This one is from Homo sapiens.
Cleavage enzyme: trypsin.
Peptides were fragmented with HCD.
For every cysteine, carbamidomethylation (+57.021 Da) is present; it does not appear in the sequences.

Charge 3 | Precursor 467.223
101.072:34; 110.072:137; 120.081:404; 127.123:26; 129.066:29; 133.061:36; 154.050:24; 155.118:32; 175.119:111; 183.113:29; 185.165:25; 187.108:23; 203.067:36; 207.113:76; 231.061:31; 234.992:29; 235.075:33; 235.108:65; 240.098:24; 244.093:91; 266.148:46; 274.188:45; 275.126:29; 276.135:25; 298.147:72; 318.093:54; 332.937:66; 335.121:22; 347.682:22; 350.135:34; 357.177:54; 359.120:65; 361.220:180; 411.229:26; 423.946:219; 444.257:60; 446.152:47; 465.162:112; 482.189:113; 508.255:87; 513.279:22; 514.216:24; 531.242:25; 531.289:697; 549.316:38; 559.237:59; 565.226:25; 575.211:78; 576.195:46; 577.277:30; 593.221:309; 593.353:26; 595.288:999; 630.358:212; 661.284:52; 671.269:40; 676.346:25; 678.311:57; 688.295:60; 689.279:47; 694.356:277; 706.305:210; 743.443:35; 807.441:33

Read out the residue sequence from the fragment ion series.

A neutral mass of 1398.647 Da follows from the precursor at m/z 467.223 with charge 3+.

We read the y series from the C-terminus, starting from water plus a proton (19.018):
y1 175.119: +156.101 = R
y2 274.188: +99.069 = V
y3 361.220: +87.032 = S
y4 508.255: +147.035 = M(+15.99)
y5 595.288: +87.033 = S
y6 694.356: +99.068 = V
y7 807.441: +113.085 = L/I
What is left from the last y ion to MH+: 592.21 = an unassigned stretch

We read the b series from the N-terminus, starting from a proton (1.007):
b2 235.108: +234.101 = possibly A + Y, or F + S, or H + P
b3 350.135: +115.027 = D
b4 465.162: +115.027 = D
b5 593.221: +128.059 = Q
b6 706.305: +113.084 = L/I

Together the steps give [234.101]DDQLVSM(ox)SVR, with each open stretch written as its mass. Each L may be isoleucine.

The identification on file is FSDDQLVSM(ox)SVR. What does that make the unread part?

Gap 234.101 -> FS (234.100)
Calculated mass 1398.645 Da; observed 1398.647 Da.

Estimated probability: 0.99
Assigned peaks: 101.072 [imm Q] | 120.081 [imm F] | 175.119 [y1+] | 187.108 [int(VS)] | 203.067 [int(SD)] | 207.113 [a2+] | 231.061 [int(DD)] | 235.075 [int(SM(ox))] | 235.108 [b2+] | 244.093 [int(DQ)] | 266.148 [y5-CH4SO++] | 274.188 [y2+] | 298.147 [y5++] | 318.093 [int(SDD)] | 347.682 [y6++] | 350.135 [b3+] | 357.177 [int(DQL)] | 359.120 [int(DDQ)] | 361.220 [y3+] | 444.257 [y4-CH4SO+] | 446.152 [int(SDDQ)] | 465.162 [b4+] | 508.255 [y4+] | 531.289 [y5-CH4SO+] | 565.226 [a5+] | 575.211 [b5-H2O+] | 576.195 [b5-NH3+] | 577.277 [y5-H2O+] | 593.221 [b5+] | 595.288 [y5+] | 630.358 [y6-CH4SO+] | 676.346 [y6-H2O+] | 678.311 [a6+] | 688.295 [b6-H2O+] | 689.279 [b6-NH3+] | 694.356 [y6+] | 706.305 [b6+] | 743.443 [y7-CH4SO+] | 807.441 [y7+]